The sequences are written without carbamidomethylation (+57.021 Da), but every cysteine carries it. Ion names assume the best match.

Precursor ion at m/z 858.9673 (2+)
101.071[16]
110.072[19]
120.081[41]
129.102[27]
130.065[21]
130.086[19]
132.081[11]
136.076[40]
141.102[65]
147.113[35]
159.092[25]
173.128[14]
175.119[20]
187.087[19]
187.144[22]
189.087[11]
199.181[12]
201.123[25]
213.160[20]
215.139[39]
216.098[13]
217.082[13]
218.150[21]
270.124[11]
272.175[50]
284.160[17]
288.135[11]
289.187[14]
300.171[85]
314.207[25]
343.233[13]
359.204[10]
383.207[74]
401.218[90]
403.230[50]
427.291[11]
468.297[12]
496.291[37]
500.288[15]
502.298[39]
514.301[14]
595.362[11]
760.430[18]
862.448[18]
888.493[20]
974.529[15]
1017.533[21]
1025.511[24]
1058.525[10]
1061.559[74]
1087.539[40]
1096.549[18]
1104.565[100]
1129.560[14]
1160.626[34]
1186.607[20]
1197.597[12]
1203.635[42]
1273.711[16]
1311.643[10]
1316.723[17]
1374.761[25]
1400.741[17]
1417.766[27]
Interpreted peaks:
1104.57: y10
401.22: b3
300.17: b2
383.21: b3-H2O
272.18: a2
403.23: y4
1203.64: y11
1087.54: y10-NH3
502.30: y5
215.14: int TL
496.29: b4-H2O
147.11: y1
1417.77: y13
129.10: y1-H2O
159.09: immonium W
314.21: int TLV
201.12: y2-NH3
187.14: int TL-CO
218.15: y2
1017.53: y9
888.49: y8
213.16: int LV
1186.61: y11-NH3
130.09: y1-NH3
760.43: y7
1400.74: y13-NH3
1316.72: y12
101.07: immonium Q
500.29: int WTLV
514.30: b4
289.19: y3
217.08: int SE
270.12: int WT-H2O
288.14: int WT
595.36: b5-H2O
189.09: int SE-CO
Proposed sequence: LWTLVSEQTR(cit)VNAAK, 0.95
Calculated monoisotopic mass: 1715.9206 Da; Mass error: -0.3 ppm; Matched intensity: 65%; Bond coverage: 12 of 14; From protein: Large ribosomal subunit protein uL15 (RPL27A, P46776); Residues: 78-92; Species: Homo sapiens; Measured neutral mass: 1715.920 Da; Order not shown by the fragments: L1-W2, T9-R10

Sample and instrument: Species: Homo sapiens. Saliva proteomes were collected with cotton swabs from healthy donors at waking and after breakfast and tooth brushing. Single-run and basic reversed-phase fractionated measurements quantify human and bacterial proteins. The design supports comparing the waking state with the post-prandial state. The protein sample was treated with trypsin for digestion. Precursors were fragmented using HCD.